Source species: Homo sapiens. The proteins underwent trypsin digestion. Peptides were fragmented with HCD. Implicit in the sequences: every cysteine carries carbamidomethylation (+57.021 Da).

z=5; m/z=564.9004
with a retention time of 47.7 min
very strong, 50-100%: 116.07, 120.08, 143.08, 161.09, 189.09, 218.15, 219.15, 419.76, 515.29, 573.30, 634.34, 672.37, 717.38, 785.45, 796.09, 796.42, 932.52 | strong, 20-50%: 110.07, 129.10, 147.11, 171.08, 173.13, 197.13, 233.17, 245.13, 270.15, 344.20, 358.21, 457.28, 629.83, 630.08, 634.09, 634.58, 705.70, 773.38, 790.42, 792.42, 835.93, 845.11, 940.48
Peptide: STVFGTLHVAHSSSLDEVDHKILEAK, 0.90
Calculated monoisotopic mass: 2819.4454 Da; Share of listed intensity explained: 40%; Cleavages seen: 9 of 25; Protein: Stromal interaction molecule 2 (STIM2, Q9P246); Protein positions: 392-417
Identified fragments: H immonium = 110.07, F immonium = 120.08, y(1)-H2O = 129.10, y(1) = 147.11, a(2) = 161.09, b(2)-H2O = 171.08, b(2) = 189.09, y(2) = 218.15, b(3)-H2O = 270.15, y(7)++ = 419.76, y(19)+++ = 705.70, y(14)++ = 792.42, y(22)+++ = 796.09, y(22)+++ isotope = 796.42, y(15)++ = 835.93, y(23)+++ = 845.11